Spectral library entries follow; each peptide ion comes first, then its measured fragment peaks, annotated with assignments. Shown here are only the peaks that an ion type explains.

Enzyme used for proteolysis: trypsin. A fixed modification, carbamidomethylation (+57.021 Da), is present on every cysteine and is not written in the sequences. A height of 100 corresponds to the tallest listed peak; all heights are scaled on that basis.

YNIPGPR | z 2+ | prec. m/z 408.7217
x=136.076 y=67 [Imm-Y]; x=155.081 y=3 [int PG]; x=158.092 y=9 [y1-NH3]; x=175.119 y=40 [y1]; x=183.149 y=3 [int IP-CO]; x=200.139 y=6 [int NI-CO]; x=211.144 y=4 [int IP]; x=213.626 y=5 [y4++]; x=228.134 y=4 [int NI]; x=250.118 y=7 [a2];
x=255.145 y=6 [y2-NH3]; x=261.086 y=12 [b2-NH3]; x=272.172 y=4 [y2]; x=278.113 y=55 [b2]; x=329.193 y=9 [y3]; x=426.245 y=100 [y4]; x=539.329 y=18 [y5]; x=653.371 y=9 [y6]
Confidence: 99%

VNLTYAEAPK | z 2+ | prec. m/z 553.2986
x=129.102 y=20 [y1-H2O]; x=130.086 y=7 [y1-NH3]; x=136.076 y=20 [Imm-Y]; x=147.113 y=11 [y1]; x=169.097 y=21 [int AP]; x=186.124 y=11 [a2]; x=187.144 y=3 [int LT-CO]; x=197.092 y=24 [b2-NH3]; x=200.139 y=9 [int NL-CO]; x=201.087 y=6 [int AE];
x=214.118 y=100 [b2]; x=215.139 y=3 [int LT]; x=226.155 y=12 [y2-H2O]; x=228.134 y=3 [int NL]; x=235.107 y=8 [int YA]; x=237.123 y=5 [int TY-CO]; x=244.165 y=78 [y2]; x=265.118 y=6 [int TY]; x=272.124 y=9 [int AEA]; x=297.192 y=2 [y3-H2O];
x=310.176 y=3 [b3-NH3]; x=311.170 y=5 [int NLT-H2O]; x=315.203 y=28 [y3]; x=327.202 y=8 [b3]; x=329.182 y=3 [int NLT]; x=336.156 y=6 [int TYA]; x=364.149 y=10 [int YAE]; x=411.223 y=3 [b4-NH3]; x=426.232 y=5 [y4-H2O]; x=435.186 y=5 [int YAEA];
x=444.244 y=11 [y4]; x=465.198 y=7 [int TYAE]; x=494.758 y=3 [y9-H2O++]; x=515.283 y=22 [y5]; x=678.344 y=48 [y6]; x=779.393 y=64 [y7]; x=892.477 y=37 [y8]; x=989.494 y=3 [y9-NH3]; x=1006.516 y=14 [y9]
Confidence: 99%

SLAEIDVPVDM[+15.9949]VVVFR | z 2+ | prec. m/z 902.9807
x=120.081 y=7 [Imm-F]; x=169.133 y=3 [int VP-CO]; x=173.092 y=4 [int AE-CO]; x=173.128 y=22 [a2]; x=175.119 y=10 [y1]; x=185.128 y=4 [int LA]; x=197.128 y=5 [int VP]; x=201.087 y=29 [int AE]; x=201.123 y=29 [b2]; x=229.118 y=4 [int ID];
x=254.149 y=4 [b3-H2O]; x=272.160 y=25 [b3]; x=312.155 y=5 [int DVP]; x=314.170 y=11 [int LAE]; x=322.186 y=7 [y2]; x=340.150 y=7 [int EID-H2O]; x=358.160 y=7 [int EID]; x=373.207 y=7 [a4]; x=383.192 y=13 [b4-H2O]; x=401.202 y=37 [b4];
x=421.255 y=9 [y3]; x=429.197 y=14 [int AEID]; x=486.293 y=4 [a5]; x=496.276 y=5 [b5-H2O]; x=514.286 y=6 [b5]; x=520.323 y=4 [y4]; x=539.290 y=8 [y9++]; x=558.260 y=3 [int PVDM[+15.9949]V]; x=611.304 y=5 [b6-H2O]; x=629.312 y=12 [b6];
x=657.327 y=4 [int PVDM[+15.9949]VV]; x=702.428 y=8 [y6-CH4SO]; x=710.369 y=3 [b7-H2O]; x=766.427 y=7 [y6]; x=881.454 y=4 [y7]; x=1013.576 y=90 [y9-CH4SO]; x=1077.574 y=100 [y9]; x=1112.644 y=12 [y10-CH4SO]; x=1176.643 y=12 [y10]; x=1227.672 y=27 [y11-CH4SO];
x=1291.670 y=26 [y11]; x=1340.755 y=7 [y12-CH4SO]; x=1404.755 y=8 [y12]
Confidence: 99%

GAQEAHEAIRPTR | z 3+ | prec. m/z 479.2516
x=101.071 y=49 [a2]; x=110.071 y=10 [Imm-H]; x=129.066 y=25 [b2]; x=157.108 y=2 [y1-H2O]; x=175.119 y=11 [y1]; x=200.103 y=7 [int AQ]; x=209.103 y=6 [int AH]; x=230.113 y=3 [int QE-CO]; x=240.097 y=4 [b3-NH3]; x=257.124 y=8 [b3];
x=258.108 y=7 [int QE]; x=267.109 y=3 [int HE]; x=320.135 y=3 [int EAH-H2O]; x=329.145 y=3 [int AQE]; x=338.146 y=4 [int EAH]; x=357.224 y=14 [y6++]; x=373.219 y=11 [y3]; x=386.167 y=2 [b4]; x=421.745 y=20 [y7++]; x=460.245 y=4 [y12+++];
x=473.576 y=3 [p-NH3+++]; x=481.762 y=9 [y8-NH3++]; x=490.275 y=46 [y8++]; x=512.294 y=5 [y4-NH3]; x=517.282 y=4 [y9-NH3++]; x=525.793 y=80 [y9++]; x=581.309 y=16 [y10-H2O++]; x=590.314 y=100 [y10++]; x=625.377 y=3 [y5-NH3]; x=645.339 y=9 [y11-H2O++];
x=645.831 y=52 [y11-NH3++]; x=654.343 y=41 [y11++]; x=696.416 y=8 [y6-NH3]; x=713.441 y=4 [y6]; x=825.455 y=8 [y7-NH3]; x=842.483 y=1 [y7]
Confidence: 99%

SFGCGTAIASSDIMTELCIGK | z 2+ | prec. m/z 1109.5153
x=120.081 y=17 [Imm-F]; x=129.102 y=30 [y1-H2O]; x=133.043 y=12 [Imm-C(cam)]; x=147.113 y=10 [y1]; x=204.134 y=17 [y2]; x=207.112 y=13 [a2]; x=218.059 y=12 [int GC]; x=235.107 y=18 [b2]; x=300.191 y=11 [y3-NH3]; x=317.217 y=17 [y3];
x=477.248 y=35 [y4]; x=590.332 y=29 [y5]; x=592.217 y=16 [b6-H2O]; x=663.253 y=37 [b7-H2O]; x=681.268 y=14 [b7]; x=719.373 y=18 [y6]; x=776.336 y=14 [b8-H2O]; x=794.352 y=12 [b8]; x=820.423 y=29 [y7]; x=951.464 y=18 [y8];
x=1064.552 y=14 [y9]; x=1179.574 y=15 [y10]; x=1266.603 y=27 [y11]; x=1353.636 y=58 [y12]; x=1424.674 y=100 [y13]; x=1537.763 y=37 [y14]; x=1608.794 y=25 [y15]
Confidence: 99%